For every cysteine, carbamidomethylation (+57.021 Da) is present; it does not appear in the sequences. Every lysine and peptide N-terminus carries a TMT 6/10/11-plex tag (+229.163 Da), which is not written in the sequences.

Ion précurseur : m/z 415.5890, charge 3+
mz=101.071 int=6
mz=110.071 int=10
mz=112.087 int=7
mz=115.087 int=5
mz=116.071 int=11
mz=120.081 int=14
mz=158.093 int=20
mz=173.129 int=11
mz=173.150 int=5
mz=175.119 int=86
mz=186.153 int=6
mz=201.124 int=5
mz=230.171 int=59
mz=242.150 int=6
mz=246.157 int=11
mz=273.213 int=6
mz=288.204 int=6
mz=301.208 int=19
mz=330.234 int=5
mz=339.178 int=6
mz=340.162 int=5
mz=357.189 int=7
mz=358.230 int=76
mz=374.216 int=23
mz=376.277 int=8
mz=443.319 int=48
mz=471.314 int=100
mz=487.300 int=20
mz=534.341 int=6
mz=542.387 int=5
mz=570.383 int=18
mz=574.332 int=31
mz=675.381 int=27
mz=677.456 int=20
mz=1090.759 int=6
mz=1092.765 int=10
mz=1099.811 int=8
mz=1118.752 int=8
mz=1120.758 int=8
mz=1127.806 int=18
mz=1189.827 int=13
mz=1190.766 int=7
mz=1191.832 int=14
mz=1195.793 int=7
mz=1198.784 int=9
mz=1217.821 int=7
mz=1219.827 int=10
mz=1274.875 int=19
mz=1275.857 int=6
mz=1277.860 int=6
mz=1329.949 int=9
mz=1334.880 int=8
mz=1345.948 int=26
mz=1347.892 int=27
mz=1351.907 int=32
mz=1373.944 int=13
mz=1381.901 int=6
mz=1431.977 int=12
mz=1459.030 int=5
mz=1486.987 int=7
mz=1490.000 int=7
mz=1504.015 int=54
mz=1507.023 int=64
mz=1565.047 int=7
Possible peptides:
1. AGIVTSLQAR	high
Calculated mass: 1243.7451 Da
Precursor mass error: +0.0 ppm
Taxon: Homo sapiens
Observed mass: 1243.745 Da
Fragment annotation: 101.071 imm Q, 112.087 imm R-NH3, 158.093 y1-NH3, 173.129 internal VT-CO, 175.119 y1, 201.124 internal VT, 230.171 whole tag, 242.150 internal LQ, 246.157 y2, 273.213 a1, 301.208 b1, 330.234 a2, 357.189 y3-NH3, 358.230 b2, 374.216 y3, 443.319 a3, 471.314 b3, 487.300 y4, 542.387 a4, 570.383 b4, 574.332 y5, 675.381 y6

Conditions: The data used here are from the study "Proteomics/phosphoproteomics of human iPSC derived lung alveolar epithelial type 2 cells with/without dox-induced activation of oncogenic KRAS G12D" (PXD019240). The sample derives from Homo sapiens. The sample: strain: iPSC line with NKX2-1 GFP and SFTPC tdTomato reporters; material: iPSC-derived alveolar epithelial type 2 cells; genotype: doxycycline-inducible KRAS G12D in AAVS1; extract: whole proteome; tmt mix: doxycycline vs vehicle. The protein sample was treated with trypsin for digestion. Run on Q Exactive HF-X. The software merged each recognised isotope cluster into one peak at charge 1.